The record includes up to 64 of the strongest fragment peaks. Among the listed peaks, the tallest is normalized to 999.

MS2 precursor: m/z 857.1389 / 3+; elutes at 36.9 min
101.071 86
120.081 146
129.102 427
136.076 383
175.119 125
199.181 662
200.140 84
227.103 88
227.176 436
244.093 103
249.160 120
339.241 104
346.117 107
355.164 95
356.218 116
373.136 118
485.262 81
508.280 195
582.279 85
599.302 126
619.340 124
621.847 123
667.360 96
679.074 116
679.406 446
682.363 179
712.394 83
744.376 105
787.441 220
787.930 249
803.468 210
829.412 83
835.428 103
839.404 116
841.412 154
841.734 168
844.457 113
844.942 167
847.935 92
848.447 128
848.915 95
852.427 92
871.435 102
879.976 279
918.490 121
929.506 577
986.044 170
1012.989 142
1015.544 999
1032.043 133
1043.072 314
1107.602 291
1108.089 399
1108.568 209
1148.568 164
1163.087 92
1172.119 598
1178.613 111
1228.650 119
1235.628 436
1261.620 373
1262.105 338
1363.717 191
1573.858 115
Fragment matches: 175.119 (y1+ +R) | 619.340 (y5+) | 803.468 (y7+ +AL) | 918.490 (y8+ +D) | 1015.544 (y9+ +P) | 508.280 (y9++) | 1178.613 (y10+ +Y) | 1235.628 (y11+ +G) | 1363.717 (y12+ +K) | 682.363 (y12++) | 1573.858 (y14+ +PI) | 787.441 (y14++) | 844.457 (y15++ +N) | 879.976 (y16++ +A) | 929.506 (y17++ +V) | 986.044 (y18++ +I) | 1043.072 (y19++ +N) | 1107.602 (y20++ +E) | 1172.119 (y21++ +E) | 1228.650 (y22++ +L) | 227.176 (b2+ +LL) | 356.218 (b3+ +E) | 485.262 (b4+ +E) | 599.302 (b5+ +N) | 712.394 (b6+ +I) | 1163.087 (y21-H2O++) | 582.279 (b5-NH3+) | 199.181 (a2+) | 244.093 (internal EN) | 339.241 (internal PIK) | 373.136 (internal EEN) | 136.076 (immonium Y)
Peptide: LLEENIVANPIKGYPDALTLTER
P(correct): 99%
Explained intensity: 60% | Backbone bonds with an ion: 17 of 22 | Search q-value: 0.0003 | Source protein: Fmu (Sun) domain protein (Celly_2555, F0RIM8) | Residues: 170-192 | Protein's organism: Cellulophaga lytica | Measured neutral mass: 2568.395 Da | Specificity: one end was not made by the enzyme

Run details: Species in the dataset: Cellulophaga lytica and Pseudosulfitobacter pseudonitzschiae. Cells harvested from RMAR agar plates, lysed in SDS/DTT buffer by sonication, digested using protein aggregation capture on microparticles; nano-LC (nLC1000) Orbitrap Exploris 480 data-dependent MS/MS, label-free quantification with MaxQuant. Recorded for this sample: material: cells from agar colonies; medium: RMAR agar (1.2% agar). The proteins underwent trypsin digestion. How were the spectra acquired? On Orbitrap Exploris 480, using HCD.